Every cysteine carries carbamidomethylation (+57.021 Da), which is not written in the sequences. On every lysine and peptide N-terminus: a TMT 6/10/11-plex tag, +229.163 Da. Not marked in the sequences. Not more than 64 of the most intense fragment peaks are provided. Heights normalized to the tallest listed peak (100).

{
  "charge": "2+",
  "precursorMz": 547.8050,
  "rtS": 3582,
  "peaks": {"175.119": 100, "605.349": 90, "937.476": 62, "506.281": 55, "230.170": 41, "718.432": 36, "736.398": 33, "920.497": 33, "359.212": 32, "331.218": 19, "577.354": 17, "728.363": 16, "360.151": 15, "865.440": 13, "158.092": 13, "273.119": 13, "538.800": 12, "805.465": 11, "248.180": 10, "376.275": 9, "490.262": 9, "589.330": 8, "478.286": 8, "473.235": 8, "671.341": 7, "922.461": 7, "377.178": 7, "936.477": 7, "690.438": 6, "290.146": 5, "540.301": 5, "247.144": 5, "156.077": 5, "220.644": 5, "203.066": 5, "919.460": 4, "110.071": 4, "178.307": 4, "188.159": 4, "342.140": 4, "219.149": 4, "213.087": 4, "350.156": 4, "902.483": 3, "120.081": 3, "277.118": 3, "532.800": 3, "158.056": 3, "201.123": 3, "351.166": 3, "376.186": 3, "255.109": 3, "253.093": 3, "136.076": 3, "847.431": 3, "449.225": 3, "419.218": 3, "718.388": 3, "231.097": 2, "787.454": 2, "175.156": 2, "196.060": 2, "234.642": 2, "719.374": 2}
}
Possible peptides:
1. EFVISDR 99%
PTMs: only the fixed ones
Mass error: -1.5 ppm
Bonds covered: 6 of 6
Protein match: Coactosin-like protein (Cotl1, Q9CQI6)
Protein positions: 111-117
Taxon: Mus musculus
Measured neutral mass: 1093.595 Da
Residues whose order the peaks leave open: none
What each peak is: y1 (175.119), b3 (605.349), b2 (506.281), tag ion (230.170), b4 (718.432), y6 (736.398), b6 (920.497), b1 (359.212), a1 (331.218), a3 (577.354), y3-NH3 (360.151), y1-NH3 (158.092), y2-NH3 (273.119), precursor-H2O^2+ (538.800), b5 (805.465), y4 (490.262), y5 (589.330), a2 (478.286), y4-NH3 (473.235), y3 (377.178), a4 (690.438), y2 (290.146), internal-FV (247.144), internal-SD (203.066), internal-FV-CO (219.149), b6-H2O (902.483), F immonium (120.081), internal-IS (201.123), y6-H2O (718.388), b5-H2O (787.454), y6-NH3 (719.374)

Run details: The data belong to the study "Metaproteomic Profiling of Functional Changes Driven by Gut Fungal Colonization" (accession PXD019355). Derived from Mus musculus. The sample: material: jejunal tissue. The digesting enzyme was trypsin. Mass spectrometer: Orbitrap Fusion Lumos. Fragmentation method: HCD.